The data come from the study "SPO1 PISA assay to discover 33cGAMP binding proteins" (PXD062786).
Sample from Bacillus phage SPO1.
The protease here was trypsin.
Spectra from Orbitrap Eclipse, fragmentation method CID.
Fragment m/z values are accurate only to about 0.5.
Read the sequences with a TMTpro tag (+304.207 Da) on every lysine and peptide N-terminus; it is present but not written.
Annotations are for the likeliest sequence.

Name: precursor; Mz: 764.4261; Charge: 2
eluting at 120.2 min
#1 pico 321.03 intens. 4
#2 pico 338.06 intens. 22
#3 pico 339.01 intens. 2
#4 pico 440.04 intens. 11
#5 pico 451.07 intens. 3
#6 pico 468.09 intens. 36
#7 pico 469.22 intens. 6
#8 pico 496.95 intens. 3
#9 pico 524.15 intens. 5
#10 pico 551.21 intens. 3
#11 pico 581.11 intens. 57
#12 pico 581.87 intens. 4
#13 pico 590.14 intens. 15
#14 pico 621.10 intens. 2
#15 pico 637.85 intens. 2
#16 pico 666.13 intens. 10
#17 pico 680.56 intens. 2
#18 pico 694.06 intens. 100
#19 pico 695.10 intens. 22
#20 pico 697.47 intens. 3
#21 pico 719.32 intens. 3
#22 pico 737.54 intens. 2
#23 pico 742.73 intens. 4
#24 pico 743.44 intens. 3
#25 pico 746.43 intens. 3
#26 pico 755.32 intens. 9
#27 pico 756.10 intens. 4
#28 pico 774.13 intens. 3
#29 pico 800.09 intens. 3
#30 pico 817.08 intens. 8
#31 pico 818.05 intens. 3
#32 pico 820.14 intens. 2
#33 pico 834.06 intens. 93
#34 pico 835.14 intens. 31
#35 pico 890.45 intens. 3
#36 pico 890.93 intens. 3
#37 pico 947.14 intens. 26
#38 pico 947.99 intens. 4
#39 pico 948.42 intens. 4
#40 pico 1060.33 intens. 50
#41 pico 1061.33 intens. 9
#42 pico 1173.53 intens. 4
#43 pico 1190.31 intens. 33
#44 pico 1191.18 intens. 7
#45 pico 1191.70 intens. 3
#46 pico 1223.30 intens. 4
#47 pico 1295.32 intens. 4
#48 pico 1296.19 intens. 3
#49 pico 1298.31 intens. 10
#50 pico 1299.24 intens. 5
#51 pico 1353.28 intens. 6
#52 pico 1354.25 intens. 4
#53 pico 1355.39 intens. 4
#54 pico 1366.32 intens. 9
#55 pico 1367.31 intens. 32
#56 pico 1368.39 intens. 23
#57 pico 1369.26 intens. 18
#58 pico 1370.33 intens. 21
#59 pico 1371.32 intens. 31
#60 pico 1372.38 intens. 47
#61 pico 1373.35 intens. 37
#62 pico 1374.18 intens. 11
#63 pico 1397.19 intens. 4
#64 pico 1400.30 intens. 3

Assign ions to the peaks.
321.03 y2-NH3; 338.06 y2; 440.04 a1; 468.09 b1; 469.22 b1 iso1; 524.15 y4; 581.11 b2; 621.10 y5-NH3; 666.13 a3; 694.06 b3; 695.10 b3 iso1; 755.32 p-H2O²⁺; 817.08 y7-NH3; 818.05 y7-NH3 iso1; 834.06 y7; 835.14 y7 iso1; 890.45 b5; 947.14 y8; 947.99 y8 iso1; 1060.33 y9; 1190.31 b8; 1191.18 b8 iso1; 1353.28 b9; 1354.25 b9 iso1

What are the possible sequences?
YLIPVNGEYR
Probability: 0.99